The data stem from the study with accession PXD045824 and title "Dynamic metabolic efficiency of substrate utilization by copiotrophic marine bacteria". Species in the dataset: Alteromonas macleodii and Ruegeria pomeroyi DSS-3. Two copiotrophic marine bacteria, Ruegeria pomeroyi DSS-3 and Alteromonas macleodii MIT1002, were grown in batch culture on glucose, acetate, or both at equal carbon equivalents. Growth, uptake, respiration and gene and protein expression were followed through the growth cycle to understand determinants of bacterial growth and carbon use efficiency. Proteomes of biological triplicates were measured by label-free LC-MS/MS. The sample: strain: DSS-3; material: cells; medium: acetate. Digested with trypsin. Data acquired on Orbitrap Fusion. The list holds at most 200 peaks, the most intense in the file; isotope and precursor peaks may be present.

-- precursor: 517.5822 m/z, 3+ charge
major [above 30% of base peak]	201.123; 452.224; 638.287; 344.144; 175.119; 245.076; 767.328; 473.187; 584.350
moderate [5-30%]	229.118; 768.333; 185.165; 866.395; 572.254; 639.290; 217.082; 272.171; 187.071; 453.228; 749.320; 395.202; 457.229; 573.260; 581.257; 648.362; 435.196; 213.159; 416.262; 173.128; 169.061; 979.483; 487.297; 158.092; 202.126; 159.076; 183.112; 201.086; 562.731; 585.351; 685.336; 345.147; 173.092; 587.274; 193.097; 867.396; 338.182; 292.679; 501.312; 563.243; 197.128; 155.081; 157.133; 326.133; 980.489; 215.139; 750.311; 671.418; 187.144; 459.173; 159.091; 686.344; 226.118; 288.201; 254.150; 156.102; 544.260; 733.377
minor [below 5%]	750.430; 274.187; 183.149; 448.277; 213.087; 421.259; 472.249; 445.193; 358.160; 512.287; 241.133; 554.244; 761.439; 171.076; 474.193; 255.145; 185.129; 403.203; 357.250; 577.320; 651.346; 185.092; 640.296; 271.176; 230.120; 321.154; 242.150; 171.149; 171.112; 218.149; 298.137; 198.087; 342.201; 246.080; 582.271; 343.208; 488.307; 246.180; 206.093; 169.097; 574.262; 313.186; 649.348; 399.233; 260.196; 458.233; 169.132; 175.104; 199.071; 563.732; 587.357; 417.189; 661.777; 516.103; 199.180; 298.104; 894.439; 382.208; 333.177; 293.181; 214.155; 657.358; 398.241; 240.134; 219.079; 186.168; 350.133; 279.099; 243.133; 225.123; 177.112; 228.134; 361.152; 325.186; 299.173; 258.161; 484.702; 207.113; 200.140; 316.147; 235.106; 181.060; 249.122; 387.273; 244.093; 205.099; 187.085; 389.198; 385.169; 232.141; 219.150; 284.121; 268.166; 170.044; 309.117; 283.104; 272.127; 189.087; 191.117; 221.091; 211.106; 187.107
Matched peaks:
mz,ion
175.119,y1
338.182,y2
395.202,y3
452.224,y4
638.287,y6
767.328,y7
866.395,y8
979.483,y9
403.203,y11^3
229.118,b2
344.144,b3
473.187,b4
572.254,b5
685.336,b6
158.092,y1-17
321.154,y2-17
435.196,y4-17
749.320,y7-18
211.106,b2-18
326.133,b3-18
554.244,b5-18
201.123,a2
316.147,a3
445.193,a4
544.260,a5
159.076,internal-EG-28
169.061,internal-EG-18
185.165,internal-VL-28
187.071,internal-EG
193.097,internal-GY-28
213.159,internal-VL
217.082,internal-DE-28
221.091,internal-GY
244.093,internal-GEG
245.076,internal-DE
342.201,internal-EVL
358.160,internal-IDE
457.229,internal-IDEV
186.168,internal-VL-28 M+1
202.126,a2 M+1
230.120,b2 M+1
246.080,internal-DE M+1
345.147,b3 M+1
453.228,y4 M+1
458.233,internal-IDEV M+1
474.193,b4 M+1
573.260,b5 M+1
574.262,b5 M+2
639.290,y6 M+1
640.296,y6 M+2
686.344,b6 M+1
768.333,y7 M+1
867.396,y8 M+1
980.489,y9 M+1
First choice: DIDEVLVEGEGGYR
How sure: 99%
Modified residues: none
Calculated monoisotopic mass: 1549.7260 Da
Precursor error: -0.8 ppm
Explained intensity: 65%
Bonds covered: 11 of 13
Observed mass: 1549.725 Da
Stretches of unproven order: D1-I2, G9-E10